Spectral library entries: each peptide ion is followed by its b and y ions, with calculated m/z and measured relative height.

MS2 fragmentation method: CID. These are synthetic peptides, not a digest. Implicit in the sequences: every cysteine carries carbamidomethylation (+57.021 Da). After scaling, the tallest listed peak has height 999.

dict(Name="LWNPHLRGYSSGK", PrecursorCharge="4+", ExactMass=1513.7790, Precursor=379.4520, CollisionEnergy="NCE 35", data=[(974.532, 1, "b_8"), (867.468, 1, "y_8"), (754.384, 1, "y_7"), (701.355, 1, "y_12++"), (656.333, 4, "b_11++"), (648.325, 9, "b_5"), (608.315, 58, "y_11++"), (598.283, 5, "y_6"), (569.301, 3, "b_9++"), (551.294, 370, "y_10++"), (502.767, 45, "y_9++"), (467.906, 999, "y_12+++"), (459.259, 2, "b_7++"), (456.898, 53, "b_12+++"), (434.238, 60, "y_8++"), (414.214, 7, "b_3"), (405.879, 343, "y_11+++"), (379.870, 1, "b_9+++"), (367.865, 164, "y_10+++"), (335.514, 175, "y_9+++"), (325.515, 6, "b_8+++"), (324.666, 13, "b_5++"), (300.171, 63, "b_2"), (291.166, 3, "y_3"), (271.134, 4, "y_5++"), (252.133, 1, "y_7+++"), (204.134, 5, "y_2"), (147.113, 9, "y_1"), (146.087, 1, "y_3++")])

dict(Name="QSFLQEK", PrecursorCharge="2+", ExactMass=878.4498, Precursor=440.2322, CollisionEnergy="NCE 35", data=[(751.398, 28, "y_6"), (733.352, 38, "b_6"), (664.366, 191, "y_5"), (604.309, 10, "b_5"), (517.298, 295, "y_4"), (476.250, 29, "b_4"), (404.214, 999, "y_3"), (376.203, 4, "y_6++"), (363.166, 30, "b_3"), (332.687, 215, "y_5++"), (276.155, 398, "y_2"), (259.153, 8, "y_4++"), (216.098, 61, "b_2"), (147.113, 78, "y_1")])

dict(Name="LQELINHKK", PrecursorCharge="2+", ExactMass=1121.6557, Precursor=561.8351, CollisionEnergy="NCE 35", data=[(1009.579, 9, "y_8"), (976.557, 353, "b_8"), (881.520, 999, "y_7"), (848.462, 152, "b_7"), (752.478, 371, "y_6"), (711.404, 19, "b_6"), (639.394, 273, "y_5"), (597.361, 60, "b_5"), (526.310, 314, "y_4"), (505.293, 157, "y_8++"), (488.782, 104, "b_8++"), (484.277, 158, "b_4"), (441.264, 87, "y_7++"), (424.735, 10, "b_7++"), (412.267, 98, "y_3"), (376.742, 9, "y_6++"), (371.193, 245, "b_3"), (275.208, 83, "y_2"), (242.150, 344, "b_2")])